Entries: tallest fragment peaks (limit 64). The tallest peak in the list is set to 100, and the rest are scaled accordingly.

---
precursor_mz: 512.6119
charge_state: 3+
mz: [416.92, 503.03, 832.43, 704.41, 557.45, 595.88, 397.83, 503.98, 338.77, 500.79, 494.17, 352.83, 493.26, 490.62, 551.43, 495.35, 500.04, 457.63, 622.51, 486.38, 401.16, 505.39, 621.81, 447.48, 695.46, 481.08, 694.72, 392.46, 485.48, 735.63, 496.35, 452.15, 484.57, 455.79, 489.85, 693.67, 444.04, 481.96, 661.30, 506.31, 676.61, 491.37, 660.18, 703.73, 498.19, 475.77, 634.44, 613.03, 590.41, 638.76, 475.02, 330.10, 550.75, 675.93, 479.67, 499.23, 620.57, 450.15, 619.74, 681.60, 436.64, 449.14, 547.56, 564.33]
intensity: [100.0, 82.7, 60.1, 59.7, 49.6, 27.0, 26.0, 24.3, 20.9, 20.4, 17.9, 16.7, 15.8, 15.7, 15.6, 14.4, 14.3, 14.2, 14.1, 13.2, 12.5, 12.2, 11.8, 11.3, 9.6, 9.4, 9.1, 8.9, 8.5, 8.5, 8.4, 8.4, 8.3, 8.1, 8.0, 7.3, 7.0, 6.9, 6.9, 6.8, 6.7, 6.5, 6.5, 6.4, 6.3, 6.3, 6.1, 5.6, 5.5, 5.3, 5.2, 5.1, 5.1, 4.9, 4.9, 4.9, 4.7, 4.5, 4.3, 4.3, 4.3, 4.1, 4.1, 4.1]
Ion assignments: 551.43 (y(5)), 622.51 (y(6) +A), 735.63 (y(7) +I), 832.43 (y(8) +P), 416.92 (y(8)^2), 490.62 (y(9)^2 +F), 486.38 (b(4)), 557.45 (b(5) +A), 704.41 (b(6) +F), 352.83 (b(6)^2), 392.46 (b(7)-H2O^2), 695.46 (b(13)^2 or y(13)-H2O^2)
Proposed sequence: KNENAFPIAVSAFK, 99%
Theoretical neutral mass: 1534.8144 Da
Cleavages seen: 6 of 13
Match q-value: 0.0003
Order not fixed by the main ion series: K1-N4, V10-K14

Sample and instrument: Species in the dataset: Bathymodiolus thermophilus and Bathymodiolus azoricus. Sample details: material: gill tissue. The protease used was trypsin. Fragment tolerance: 0.5 m/z.